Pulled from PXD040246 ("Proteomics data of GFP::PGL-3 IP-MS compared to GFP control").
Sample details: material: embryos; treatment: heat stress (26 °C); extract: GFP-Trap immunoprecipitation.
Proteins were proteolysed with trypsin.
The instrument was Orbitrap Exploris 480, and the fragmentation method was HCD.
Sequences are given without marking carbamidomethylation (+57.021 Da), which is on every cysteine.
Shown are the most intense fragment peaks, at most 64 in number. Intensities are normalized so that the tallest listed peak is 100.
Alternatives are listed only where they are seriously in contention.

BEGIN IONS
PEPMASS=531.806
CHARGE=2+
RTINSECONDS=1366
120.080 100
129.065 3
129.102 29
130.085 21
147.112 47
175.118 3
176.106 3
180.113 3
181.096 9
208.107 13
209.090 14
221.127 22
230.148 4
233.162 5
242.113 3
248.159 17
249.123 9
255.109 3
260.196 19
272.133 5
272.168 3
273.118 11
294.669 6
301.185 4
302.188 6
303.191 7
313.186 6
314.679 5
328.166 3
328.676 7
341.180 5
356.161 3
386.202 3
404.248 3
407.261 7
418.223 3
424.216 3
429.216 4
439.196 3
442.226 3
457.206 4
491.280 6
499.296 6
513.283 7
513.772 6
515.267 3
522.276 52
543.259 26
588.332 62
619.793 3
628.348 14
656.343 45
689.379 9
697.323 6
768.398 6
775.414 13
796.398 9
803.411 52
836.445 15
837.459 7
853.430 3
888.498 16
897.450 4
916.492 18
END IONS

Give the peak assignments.
y1+ +K	147.112
y2+ +I	260.196
y3+ +F	407.261
b5+	429.216
b6+ +N	543.259
b6++	272.133
b7+ +I	656.343
b7++	328.676
b8+ +F	803.411
b9+ +I	916.492
y1-H2O+	129.102
y1-NH3+	130.085
a6+	515.267
a7+	628.348
a8+	775.414
a9+	888.498
internal GA	129.065
internal SGAG	273.118
immonium F	120.080

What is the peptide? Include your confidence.
RSGAGNIFIK
Confidence in the match: 98%